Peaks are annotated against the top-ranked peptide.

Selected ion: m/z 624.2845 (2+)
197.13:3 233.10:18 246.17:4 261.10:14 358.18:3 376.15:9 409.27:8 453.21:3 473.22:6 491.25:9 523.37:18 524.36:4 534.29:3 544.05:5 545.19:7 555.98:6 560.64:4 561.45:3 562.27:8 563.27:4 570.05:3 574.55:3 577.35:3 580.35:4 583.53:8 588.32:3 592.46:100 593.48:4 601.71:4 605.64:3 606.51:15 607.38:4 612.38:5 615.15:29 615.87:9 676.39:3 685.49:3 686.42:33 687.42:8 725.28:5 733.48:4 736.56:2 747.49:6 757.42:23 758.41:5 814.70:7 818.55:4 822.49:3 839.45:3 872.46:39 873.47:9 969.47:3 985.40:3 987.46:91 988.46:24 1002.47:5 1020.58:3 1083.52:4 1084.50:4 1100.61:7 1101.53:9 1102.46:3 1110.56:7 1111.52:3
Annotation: 233.10 [a2], 246.17 [y2], 261.10 [b2], 358.18 [b3-H2O], 376.15 [b3], 409.27 [y3], 473.22 [b4-H2O], 491.25 [b4], 523.37 [y4], 524.36 [y4 iso1], 534.29 [a5], 562.27 [b5], 563.27 [b5 iso1], 615.15 [precursor-H2O^2+], 686.42 [y5], 687.42 [y5 iso1], 725.28 [b6], 757.42 [y6], 758.41 [y6 iso1], 839.45 [b7], 872.46 [y7], 873.47 [y7 iso1], 969.47 [y8-H2O], 985.40 [b8-NH3], 987.46 [y8], 988.46 [y8 iso1], 1002.47 [b8], 1084.50 [b9-NH3], 1100.61 [y9], 1101.53 [b9], 1102.46 [b9 iso1]
Best match: M[+15.9949]LDDAYNYVK
Confidence: high
Alternatives: none
Molecular formula: C55H82N12O19S; Precursor mass error: +0.4 ppm; Explained intensity: 63%; Backbone bonds with an ion: 9 of 9; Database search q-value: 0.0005; Observed mass: 1246.554 Da

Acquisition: The protein sample was treated with trypsin for digestion. Tandem mass spectra were obtained on LTQ Orbitrap Velos by means of CID fragmentation. Expect fragment mass errors of up to 0.5 m/z.